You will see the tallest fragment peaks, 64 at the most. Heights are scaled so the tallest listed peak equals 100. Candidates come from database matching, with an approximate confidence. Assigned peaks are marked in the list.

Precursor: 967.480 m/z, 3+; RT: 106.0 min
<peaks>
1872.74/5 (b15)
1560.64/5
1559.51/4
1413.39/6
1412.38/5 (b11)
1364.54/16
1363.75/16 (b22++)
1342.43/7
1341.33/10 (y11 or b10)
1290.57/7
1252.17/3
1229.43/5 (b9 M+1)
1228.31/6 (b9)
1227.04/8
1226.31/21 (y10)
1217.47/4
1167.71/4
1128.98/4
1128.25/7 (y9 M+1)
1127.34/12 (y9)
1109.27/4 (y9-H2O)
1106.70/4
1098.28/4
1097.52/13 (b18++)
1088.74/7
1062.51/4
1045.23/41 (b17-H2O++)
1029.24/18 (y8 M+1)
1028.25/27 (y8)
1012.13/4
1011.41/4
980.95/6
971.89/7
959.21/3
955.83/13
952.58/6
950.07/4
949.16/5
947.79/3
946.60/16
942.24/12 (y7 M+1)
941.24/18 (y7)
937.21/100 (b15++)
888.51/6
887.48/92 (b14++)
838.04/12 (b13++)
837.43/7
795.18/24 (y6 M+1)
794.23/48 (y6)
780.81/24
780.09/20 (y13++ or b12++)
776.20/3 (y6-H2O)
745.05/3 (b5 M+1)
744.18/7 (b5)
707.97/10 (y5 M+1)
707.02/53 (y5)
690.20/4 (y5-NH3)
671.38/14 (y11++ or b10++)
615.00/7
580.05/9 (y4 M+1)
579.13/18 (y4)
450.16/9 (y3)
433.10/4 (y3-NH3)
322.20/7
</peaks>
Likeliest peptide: [TMT6plex]-LC[Carbamidomethyl]GPSPQC[Carbamidomethyl]VLAFDVVSFSQEQFR
Est. probability: 0.99
Mods: a TMT 6/10/11-plex tag on the N-terminus, carbamidomethylation on C2 and carbamidomethylation on C8
Chemical formula: C126[13C]4H199N32[15N]O38S2
Bond coverage: 12 of 22
Protein's organism: Mus musculus
Observed mass: 2899.418 Da
Order taken from the database: L1-S5, P6-V9, L10-A11, F12-D13, Q21-F22

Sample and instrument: The origin of the sample is Mus musculus. The digest was prepared with trypsin. Ions fragmented via CID. Fragment masses are of low resolution, good to about 0.5 m/z.